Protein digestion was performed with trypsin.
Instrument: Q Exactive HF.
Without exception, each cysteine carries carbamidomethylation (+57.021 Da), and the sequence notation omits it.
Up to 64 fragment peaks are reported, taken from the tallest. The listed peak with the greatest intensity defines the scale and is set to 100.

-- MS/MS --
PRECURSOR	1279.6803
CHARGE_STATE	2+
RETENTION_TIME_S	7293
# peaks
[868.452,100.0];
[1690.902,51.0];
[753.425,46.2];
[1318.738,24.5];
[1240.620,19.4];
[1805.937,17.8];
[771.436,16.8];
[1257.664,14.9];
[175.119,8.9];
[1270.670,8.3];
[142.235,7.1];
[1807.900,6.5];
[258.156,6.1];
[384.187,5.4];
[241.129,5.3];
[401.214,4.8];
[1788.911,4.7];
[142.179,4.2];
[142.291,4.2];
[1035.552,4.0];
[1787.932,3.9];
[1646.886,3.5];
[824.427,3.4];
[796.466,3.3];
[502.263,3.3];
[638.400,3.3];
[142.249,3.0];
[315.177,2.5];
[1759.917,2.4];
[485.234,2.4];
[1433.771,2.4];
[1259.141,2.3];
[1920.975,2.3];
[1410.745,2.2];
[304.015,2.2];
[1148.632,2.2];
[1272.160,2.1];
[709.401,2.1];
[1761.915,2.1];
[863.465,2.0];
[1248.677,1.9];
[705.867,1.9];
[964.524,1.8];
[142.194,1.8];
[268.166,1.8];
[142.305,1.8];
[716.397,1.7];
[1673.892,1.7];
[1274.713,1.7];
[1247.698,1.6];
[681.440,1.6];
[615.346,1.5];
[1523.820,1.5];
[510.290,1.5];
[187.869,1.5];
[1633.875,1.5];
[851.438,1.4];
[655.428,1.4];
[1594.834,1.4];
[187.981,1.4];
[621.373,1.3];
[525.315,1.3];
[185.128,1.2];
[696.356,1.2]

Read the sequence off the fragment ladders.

The precursor at m/z 1279.6803 with charge 2+ has a neutral mass of 2557.346 Da.

Series: y; read from: C-terminus; start: water plus a proton (19.018):
y1 175.119: +156.101 = R
y3 401.214: +226.095 = a gap (could be E + P, in either order)
y4 502.263: +101.049 = T
y5 615.346: +113.083 = L/I
y6 716.397: +101.051 = T
y7 863.465: +147.068 = F
y8 964.524: +101.059 = T
y9 1035.552: +71.028 = A
y10 1148.632: +113.080 = L/I
y11 1247.698: +99.066 = V
y12 1318.738: +71.040 = A
y13 1433.771: +115.033 = D
y15 1633.875: +200.104 = a gap (could be L/I + S, or T + V, in either order)
y16 1690.902: +57.027 = G
y17 1805.937: +115.035 = perhaps D
y18 1920.975: +115.038 = D
Delta mass, final y ion to intact peptide (MH+): 637.38 = an open gap

b series (read from the N-terminus; start 1.007, a proton):
b2 258.156: +257.149 = a gap (could be E + K, or R + T, in either order)
b3 315.177: +57.021 = G
b5 525.315: +210.138 = a gap (could be L/I + P, in either order)
b6 638.400: +113.085 = L/I
b7 753.425: +115.025 = D
b8 868.452: +115.027 = perhaps D
b? 1240.620: +372.168 = perhaps W + W
b? 1523.820: +283.200 = an open gap

Combined: [gap 257.149]G[gap 210.138]LD[gap 115.027]G[gap 200.104]DAVLATFTLT[gap 226.095]R. These steps give only the mass of each gap. L stands for leucine or isoleucine, which have the same mass.

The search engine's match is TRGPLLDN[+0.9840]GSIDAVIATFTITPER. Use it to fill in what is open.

257.149 Da is TR, whose residues add up to 257.149.
210.138 Da is PL, whose residues add up to 210.137.
115.027 Da is N[+0.9840], whose residues add up to 115.027.
200.104 Da is SI, whose residues add up to 200.116.
226.095 Da is PE, whose residues add up to 226.095.
Its calculated mass is 2557.339 Da, and the precursor gives 2557.346.

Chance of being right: 0.99
Fragment assignments: 868.452 b8; 1690.902 y16; 753.425 b7; 1318.738 y12; 1240.620 b12; 1805.937 y17; 175.119 y1; 1270.670 precursor-H2O(2+); 258.156 b2; 384.187 y3-NH3; 241.129 b2-NH3; 401.214 y3; 1788.911 y17-NH3; 1035.552 y9; 1787.932 y17-H2O; 502.263 y4; 638.400 b6; 315.177 b3; 485.234 y4-NH3; 1433.771 y13; 1920.975 y18; 1148.632 y10; 863.465 y7; 705.867 b14(2+); 964.524 y8; 268.166 int GPL; 716.397 y6; 1673.892 y16-NH3; 1247.698 y11; 615.346 y5; 1523.820 b15; 1633.875 y15; 851.438 b8-NH3; 1594.834 b16; 621.373 b6-NH3; 525.315 b5; 185.128 int IA